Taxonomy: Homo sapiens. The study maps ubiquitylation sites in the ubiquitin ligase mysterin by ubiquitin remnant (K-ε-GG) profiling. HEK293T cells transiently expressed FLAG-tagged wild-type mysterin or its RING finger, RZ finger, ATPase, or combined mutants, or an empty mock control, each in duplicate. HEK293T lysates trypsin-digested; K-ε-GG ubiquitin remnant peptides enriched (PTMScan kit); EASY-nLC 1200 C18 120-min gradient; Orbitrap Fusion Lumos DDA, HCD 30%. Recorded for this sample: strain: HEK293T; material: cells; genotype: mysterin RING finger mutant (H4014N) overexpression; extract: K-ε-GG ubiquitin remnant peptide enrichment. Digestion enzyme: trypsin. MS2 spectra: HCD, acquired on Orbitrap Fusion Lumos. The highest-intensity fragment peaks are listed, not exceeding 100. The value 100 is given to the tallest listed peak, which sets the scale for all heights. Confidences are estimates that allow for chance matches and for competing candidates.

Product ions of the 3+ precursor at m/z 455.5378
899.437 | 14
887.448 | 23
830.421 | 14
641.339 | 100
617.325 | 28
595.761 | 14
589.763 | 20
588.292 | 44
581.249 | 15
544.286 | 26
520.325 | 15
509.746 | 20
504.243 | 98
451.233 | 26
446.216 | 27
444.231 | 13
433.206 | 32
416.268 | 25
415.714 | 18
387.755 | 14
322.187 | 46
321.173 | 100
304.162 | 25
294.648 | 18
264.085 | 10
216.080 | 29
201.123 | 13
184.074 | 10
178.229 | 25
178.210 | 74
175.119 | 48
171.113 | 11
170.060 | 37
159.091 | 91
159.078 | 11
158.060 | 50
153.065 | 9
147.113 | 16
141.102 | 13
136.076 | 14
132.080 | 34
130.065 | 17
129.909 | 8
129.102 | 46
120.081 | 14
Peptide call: WC[+57.0215]MGK[+114.0429]HEFR, very strong, 99%
PTMs: carbamidomethylation on C2 and a diglycine remnant of ubiquitin on K5; Molecular formula: C59H85N19O15S2; Calculated monoisotopic mass: 1363.5914 Da; Explained intensity: 30%; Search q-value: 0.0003; Measured neutral mass: 1363.592 Da; Stretches of unproven order: none
Peak labels:
imm W	159.091
y1	175.119
y2	322.187
y4	588.292
y3	451.233
y6	887.448
y7++	509.746
y8++	589.763
y4++	294.648
y5++	415.714
y8-NH3++	581.249
imm F	120.081
y5	830.421
y6++	444.231